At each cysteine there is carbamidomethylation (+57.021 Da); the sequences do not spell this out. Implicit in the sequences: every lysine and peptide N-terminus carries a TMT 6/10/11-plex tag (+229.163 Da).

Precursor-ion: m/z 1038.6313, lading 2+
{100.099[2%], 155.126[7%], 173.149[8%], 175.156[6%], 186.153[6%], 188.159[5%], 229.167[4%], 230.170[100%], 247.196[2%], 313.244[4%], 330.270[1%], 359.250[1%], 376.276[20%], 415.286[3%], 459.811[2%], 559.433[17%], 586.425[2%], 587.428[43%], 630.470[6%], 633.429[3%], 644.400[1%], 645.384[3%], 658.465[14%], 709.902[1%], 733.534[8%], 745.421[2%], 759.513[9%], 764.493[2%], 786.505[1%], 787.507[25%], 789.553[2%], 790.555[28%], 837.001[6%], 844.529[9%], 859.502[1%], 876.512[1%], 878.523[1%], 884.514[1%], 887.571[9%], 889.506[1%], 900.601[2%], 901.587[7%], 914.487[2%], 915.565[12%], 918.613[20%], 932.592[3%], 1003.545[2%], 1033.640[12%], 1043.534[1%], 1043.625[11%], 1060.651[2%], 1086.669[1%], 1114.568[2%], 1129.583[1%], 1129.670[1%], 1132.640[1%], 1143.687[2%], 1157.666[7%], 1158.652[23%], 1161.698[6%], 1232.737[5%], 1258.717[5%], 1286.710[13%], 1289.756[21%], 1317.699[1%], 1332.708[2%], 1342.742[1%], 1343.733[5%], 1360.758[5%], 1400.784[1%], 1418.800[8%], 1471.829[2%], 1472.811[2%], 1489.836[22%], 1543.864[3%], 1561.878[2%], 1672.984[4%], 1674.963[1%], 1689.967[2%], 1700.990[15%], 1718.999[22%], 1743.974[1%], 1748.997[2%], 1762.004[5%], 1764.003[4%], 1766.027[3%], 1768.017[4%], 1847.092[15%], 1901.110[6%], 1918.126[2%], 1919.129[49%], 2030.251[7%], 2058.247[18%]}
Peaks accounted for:
y1	376.276
y2	733.534
y3	790.555
y4	918.613
y10	1489.836
y10++	745.421
b1	587.428
b7	1158.652
b8	1286.710
b9	1343.733
b10	1700.990
y1-NH3	359.250
y4-H2O	900.601
y4-NH3	901.587
y10-H2O	1471.829
y10-NH3	1472.811
a1	559.433
a8	1258.717
a10	1672.984
intact tag	230.170
ID: KSEGSPNQGKK
Chance of being right: 0.95
Mods: only the fixed ones; Theoretical neutral mass: 2075.2510 Da; Precursor error: -1.4 ppm; Intensity explained: 46%; Backbone bonds with an ion: 5 of 10; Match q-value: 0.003; Protein match: Ribosome-binding protein 1 (Rrbp1, Q99PL5); Position in protein: 762-772; Taxon: Mus musculus; Residues the ladder does not order: S2-N7

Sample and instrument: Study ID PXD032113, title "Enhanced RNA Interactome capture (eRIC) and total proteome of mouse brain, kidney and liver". The origin of the sample is Mus musculus. Sample conditions: strain: C57BL/6J; genotype: wild type. Digested with trypsin. The mass spectrometer was Orbitrap Fusion Lumos.